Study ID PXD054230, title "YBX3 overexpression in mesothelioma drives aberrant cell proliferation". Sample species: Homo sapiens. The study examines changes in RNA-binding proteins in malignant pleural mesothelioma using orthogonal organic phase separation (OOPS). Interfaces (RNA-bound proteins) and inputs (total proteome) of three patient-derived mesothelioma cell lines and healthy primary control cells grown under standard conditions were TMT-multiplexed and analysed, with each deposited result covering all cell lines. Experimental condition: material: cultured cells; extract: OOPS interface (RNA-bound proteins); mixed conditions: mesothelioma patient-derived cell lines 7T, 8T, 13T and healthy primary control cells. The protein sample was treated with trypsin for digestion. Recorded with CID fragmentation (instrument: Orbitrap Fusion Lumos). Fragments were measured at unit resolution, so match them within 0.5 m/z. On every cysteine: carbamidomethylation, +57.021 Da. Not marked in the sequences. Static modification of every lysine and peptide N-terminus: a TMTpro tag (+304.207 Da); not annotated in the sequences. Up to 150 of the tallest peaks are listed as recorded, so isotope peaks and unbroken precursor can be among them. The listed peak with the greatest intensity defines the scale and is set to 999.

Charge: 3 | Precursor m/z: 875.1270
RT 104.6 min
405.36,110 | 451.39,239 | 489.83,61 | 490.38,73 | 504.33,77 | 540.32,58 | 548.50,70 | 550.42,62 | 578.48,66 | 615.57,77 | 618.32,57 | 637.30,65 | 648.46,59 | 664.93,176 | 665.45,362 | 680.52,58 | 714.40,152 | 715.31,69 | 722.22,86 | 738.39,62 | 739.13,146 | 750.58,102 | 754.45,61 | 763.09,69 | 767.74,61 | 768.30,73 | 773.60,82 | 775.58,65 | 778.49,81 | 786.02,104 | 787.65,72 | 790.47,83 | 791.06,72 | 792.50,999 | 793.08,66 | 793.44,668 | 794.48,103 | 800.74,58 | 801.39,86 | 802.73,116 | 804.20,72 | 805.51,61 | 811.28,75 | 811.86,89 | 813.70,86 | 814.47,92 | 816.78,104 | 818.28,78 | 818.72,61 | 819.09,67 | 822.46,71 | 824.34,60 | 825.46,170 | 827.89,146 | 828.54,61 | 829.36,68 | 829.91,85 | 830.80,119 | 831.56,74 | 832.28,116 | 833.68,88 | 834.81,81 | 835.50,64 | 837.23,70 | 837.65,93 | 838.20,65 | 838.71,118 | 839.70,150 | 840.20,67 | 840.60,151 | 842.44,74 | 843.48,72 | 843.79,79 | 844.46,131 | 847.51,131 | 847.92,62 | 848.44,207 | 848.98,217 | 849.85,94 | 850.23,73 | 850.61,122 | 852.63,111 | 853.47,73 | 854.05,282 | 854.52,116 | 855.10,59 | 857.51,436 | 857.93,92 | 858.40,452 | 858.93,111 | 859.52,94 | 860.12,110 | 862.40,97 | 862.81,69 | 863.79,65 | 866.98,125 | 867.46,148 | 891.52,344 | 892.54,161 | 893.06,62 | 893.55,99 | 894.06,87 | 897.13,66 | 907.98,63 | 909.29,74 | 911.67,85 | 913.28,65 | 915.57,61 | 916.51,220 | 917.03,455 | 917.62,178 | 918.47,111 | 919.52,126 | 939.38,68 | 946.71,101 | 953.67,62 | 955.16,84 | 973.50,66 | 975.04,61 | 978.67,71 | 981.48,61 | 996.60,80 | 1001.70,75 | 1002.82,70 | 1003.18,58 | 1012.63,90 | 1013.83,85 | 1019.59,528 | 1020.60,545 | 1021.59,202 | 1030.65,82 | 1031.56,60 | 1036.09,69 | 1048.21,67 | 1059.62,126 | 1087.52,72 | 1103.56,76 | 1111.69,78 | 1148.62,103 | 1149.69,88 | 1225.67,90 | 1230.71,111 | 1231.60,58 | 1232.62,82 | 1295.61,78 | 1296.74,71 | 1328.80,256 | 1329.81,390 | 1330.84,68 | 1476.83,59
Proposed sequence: VWEQATPLVFQEVPYEDIR
Estimated probability: 0.90
Modified residues: only the fixed ones; Backbone bonds with an ion: 8 of 18
Fragment matches:
648.46,y10++
664.93,b9++
754.45,y12++
792.50,y6
847.51,b4
866.98,b12++
891.52,y7
892.54,y7 isotope
916.51,b13++
1019.59,b6
1020.60,y8
1021.59,y8 isotope
1148.62,y9
1149.69,y9 isotope
1295.61,y10
1296.74,y10 isotope
1328.80,b9